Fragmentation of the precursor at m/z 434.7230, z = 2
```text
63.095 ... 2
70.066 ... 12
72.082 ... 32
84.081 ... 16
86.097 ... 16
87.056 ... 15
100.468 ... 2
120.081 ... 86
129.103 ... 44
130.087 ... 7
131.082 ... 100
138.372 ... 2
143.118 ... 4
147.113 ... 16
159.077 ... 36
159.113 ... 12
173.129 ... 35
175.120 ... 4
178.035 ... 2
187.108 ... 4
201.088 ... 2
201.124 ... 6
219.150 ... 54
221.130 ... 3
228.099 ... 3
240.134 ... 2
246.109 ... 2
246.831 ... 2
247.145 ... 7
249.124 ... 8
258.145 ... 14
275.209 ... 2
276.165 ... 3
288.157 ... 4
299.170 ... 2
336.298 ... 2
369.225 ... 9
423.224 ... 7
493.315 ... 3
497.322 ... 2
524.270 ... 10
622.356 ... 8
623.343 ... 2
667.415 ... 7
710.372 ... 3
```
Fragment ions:
y_1 +K 147.113
y_3 +FE 423.224
y_4 +T 524.270
y_5 +V 623.343
y_6 +S 710.372
b_2 +SA 159.077
b_3 +S 246.109
y_1-H2O 129.103
y_1-NH3 130.087
y_2-H2O 258.145
b_3-H2O 228.099
a_2 131.082
internal SV-CO 159.113
internal VT-CO 173.129
internal SV 187.108
internal VT 201.124
internal TF-CO 221.130
internal TF 249.124
internal SVT 288.157
imm. V 72.082
imm. K-NH3 84.081
imm. F 120.081
Sequences that fit:
1) SASVTFEK [high, 98%]
Calculated mass: 867.4338 Da; Bonds covered: 5 of 7; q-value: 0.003; Protein match: RRM domain-containing protein (SMACR_00702, A0A8S8ZWS9); Taxon: Sordaria macrospora; Measured neutral mass: 867.431 Da; Residues the ladder does not order: S1-A2, F6-E7

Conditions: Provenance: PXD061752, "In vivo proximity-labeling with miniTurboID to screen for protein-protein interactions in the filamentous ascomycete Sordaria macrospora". In terms of species, the sample is from Sordaria macrospora. Experimental condition: material: mycelium, biotin affinity-enriched proteins; medium: Biomalt maize medium. The peptides result from digestion with trypsin. Measured on Q Exactive HF. The peak lists were processed by MaxQuant, which moves fragments of known charge to their 1+ m/z.